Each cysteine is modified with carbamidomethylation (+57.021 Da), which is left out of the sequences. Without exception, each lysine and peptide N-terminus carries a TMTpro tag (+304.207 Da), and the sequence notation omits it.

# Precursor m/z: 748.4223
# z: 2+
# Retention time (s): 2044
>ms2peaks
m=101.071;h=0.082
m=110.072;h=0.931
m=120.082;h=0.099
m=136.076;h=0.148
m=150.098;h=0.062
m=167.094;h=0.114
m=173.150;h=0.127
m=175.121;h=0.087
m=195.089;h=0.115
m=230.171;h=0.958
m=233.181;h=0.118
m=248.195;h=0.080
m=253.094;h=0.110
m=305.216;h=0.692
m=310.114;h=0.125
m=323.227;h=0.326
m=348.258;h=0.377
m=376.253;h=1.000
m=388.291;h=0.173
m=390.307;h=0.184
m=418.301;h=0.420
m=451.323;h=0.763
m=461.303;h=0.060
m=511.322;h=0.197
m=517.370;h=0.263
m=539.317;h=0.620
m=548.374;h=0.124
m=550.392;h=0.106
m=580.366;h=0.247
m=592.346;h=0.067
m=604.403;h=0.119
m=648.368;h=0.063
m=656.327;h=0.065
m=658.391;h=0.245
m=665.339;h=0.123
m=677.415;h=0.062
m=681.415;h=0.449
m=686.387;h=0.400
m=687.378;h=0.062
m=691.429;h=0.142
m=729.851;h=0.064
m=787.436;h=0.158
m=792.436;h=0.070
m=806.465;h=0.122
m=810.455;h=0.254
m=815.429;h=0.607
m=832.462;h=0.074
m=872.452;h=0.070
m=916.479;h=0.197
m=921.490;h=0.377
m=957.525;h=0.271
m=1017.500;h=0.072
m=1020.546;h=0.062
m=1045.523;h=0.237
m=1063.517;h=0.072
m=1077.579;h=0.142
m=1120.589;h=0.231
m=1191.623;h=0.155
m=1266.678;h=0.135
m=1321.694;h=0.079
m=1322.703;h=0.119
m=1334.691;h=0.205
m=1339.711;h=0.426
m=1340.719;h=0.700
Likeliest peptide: AYFETEK 99%
Modified residues: only the fixed ones; Precursor mass error: +5.7 ppm; Intensity explained: 47%; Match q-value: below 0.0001; Measured neutral mass: 1494.830 Da; Residues whose order the peaks leave open: none
Matched peaks:
b1 376.253
y1 451.323
cleaved tag 305.216
b2 539.317
b4 815.429
y3 681.415
b3 686.387
a1 348.258
y5 957.525
y4 810.455
y2 580.366
a3 658.391
b6 1045.523
y6 1120.589
a2 511.322
b5 916.479
a4 787.436
immonium Y 136.076
immonium F 120.082

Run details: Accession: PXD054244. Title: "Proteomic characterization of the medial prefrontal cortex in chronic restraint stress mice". organism=Mus musculus. The sample: material: medial prefrontal cortex. Protease used: trypsin. Instrument | Orbitrap Fusion Lumos.